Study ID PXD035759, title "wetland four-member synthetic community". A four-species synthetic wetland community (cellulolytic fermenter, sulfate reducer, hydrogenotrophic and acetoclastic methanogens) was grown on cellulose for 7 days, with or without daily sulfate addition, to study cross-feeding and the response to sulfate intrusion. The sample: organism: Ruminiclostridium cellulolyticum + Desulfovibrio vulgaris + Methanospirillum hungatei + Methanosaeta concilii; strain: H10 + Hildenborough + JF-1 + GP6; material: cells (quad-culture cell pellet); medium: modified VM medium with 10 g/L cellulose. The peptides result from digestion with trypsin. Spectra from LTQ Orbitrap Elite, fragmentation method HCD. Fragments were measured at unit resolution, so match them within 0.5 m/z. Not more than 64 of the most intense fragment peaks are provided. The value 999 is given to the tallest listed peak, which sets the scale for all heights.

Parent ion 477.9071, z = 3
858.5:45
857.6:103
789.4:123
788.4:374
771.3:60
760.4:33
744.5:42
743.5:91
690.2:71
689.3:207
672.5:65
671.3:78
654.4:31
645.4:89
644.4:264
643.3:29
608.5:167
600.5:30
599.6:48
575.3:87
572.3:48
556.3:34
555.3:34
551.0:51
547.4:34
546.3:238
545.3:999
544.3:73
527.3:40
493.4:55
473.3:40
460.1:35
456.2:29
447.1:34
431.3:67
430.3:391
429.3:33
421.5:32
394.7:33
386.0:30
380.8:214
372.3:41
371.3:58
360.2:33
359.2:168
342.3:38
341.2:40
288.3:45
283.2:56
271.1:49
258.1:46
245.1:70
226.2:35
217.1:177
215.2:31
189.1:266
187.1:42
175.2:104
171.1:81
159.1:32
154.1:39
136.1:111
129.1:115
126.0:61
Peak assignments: [(175.2, "y1"), (288.3, "y2"), (359.2, "y3"), (430.3, "y4"), (545.3, "y5"), (644.4, "y6"), (743.5, "y7"), (857.6, "y8"), (551.0, "y10²⁺"), (608.5, "y11²⁺"), (217.1, "b2"), (447.1, "b4"), (575.3, "b5"), (689.3, "b6"), (788.4, "b7"), (394.7, "b7²⁺"), (527.3, "y5-H2O"), (671.3, "b6-H2O"), (189.1, "a2"), (360.2, "y3+i"), (431.3, "y4+i"), (546.3, "y5+i"), (645.4, "y6+i"), (690.2, "b6+i"), (744.5, "y7+i"), (789.4, "b7+i"), (858.5, "y8+i")]
Peptide matches:
  SEDDKNVVDAALR, probability 0.99
Modifications: none; Molecular formula: C58H98N18O24; Error: -0.5 ppm; Share of listed intensity explained: 69%; Precursor neutral mass: 1430.699 Da